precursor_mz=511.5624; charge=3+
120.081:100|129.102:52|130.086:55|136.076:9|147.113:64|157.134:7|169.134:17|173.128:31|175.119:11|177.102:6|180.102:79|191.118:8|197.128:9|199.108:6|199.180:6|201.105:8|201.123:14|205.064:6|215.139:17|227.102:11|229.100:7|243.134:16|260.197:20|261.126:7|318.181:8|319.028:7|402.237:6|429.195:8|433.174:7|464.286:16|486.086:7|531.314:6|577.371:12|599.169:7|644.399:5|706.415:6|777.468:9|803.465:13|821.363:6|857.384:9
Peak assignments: 120.081 [immonium F], 129.102 [y1-H2O], 130.086 [y1-NH3], 147.113 [y1], 197.128 [b2-CH4SO], 199.108 [internal PE-CO], 201.105 [internal MP-CO], 205.064 [internal M(+15.99)G], 215.139 [internal EL-CO], 227.102 [internal PE], 229.100 [internal MP], 243.134 [internal EL], 260.197 [y2], 261.126 [b2], 318.181 [internal LGF], 402.237 [y7^2+], 464.286 [y4], 486.086 [b4], 577.371 [y5], 599.169 [b5], 706.415 [y6], 803.465 [y7]
Proposed sequence: IM(+15.99)GDLMPELGFLK with an iron(III) ion in place of three protons (+52.911 Da) (unlocalised)
Estimated confidence: highly likely

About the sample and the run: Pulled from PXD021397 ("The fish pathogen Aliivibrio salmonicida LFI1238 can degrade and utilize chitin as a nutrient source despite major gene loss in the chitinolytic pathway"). Organism(s): Aliivibrio salmonicida LFI1238. Recorded for this sample: strain: LFI1238; medium: minimal medium with 1% beta-chitin as sole carbon source; time: mid-exponential phase. The digest was prepared with trypsin. The fragmentation method was HCD, and the measurements were made on Q Exactive.